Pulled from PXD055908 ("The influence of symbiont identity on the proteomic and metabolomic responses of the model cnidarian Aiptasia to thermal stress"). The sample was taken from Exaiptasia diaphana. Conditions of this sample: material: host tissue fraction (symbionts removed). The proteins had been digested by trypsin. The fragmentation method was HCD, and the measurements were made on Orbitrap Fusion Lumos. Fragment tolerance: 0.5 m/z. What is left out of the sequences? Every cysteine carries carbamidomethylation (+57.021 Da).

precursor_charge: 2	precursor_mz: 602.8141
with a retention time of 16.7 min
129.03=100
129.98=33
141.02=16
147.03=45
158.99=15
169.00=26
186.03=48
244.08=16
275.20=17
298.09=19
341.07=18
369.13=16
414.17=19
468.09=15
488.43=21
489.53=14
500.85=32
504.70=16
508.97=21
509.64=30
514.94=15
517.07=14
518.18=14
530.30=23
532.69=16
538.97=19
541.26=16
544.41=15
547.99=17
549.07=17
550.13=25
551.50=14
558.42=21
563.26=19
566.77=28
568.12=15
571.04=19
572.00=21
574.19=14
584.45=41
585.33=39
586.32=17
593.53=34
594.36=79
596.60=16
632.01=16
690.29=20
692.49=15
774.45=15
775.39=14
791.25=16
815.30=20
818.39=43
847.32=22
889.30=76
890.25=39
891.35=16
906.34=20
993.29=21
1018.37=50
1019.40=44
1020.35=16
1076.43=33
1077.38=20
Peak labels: y1-H2O (129.03), y1 (147.03), b2-NH3 (169.00), b2 (186.03), b4 (414.17), y10++ (538.97), y5-NH3 (574.19), prec-H2O++ (593.53), y6 (690.29), y7 (791.25), y8 (906.34), y9 (1019.40), y9 isotope (1020.35), y10 (1076.43), y10 isotope (1077.38)
Shortlist:
  KGLDTVNDNTK, 99%
PTMs: none | Molecular formula: C49H85N15O20 | Error: +3.4 ppm | Matched intensity: 29% | Backbone bonds with an ion: 6 of 10 | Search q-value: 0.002 | Stretches of unproven order: V6-T10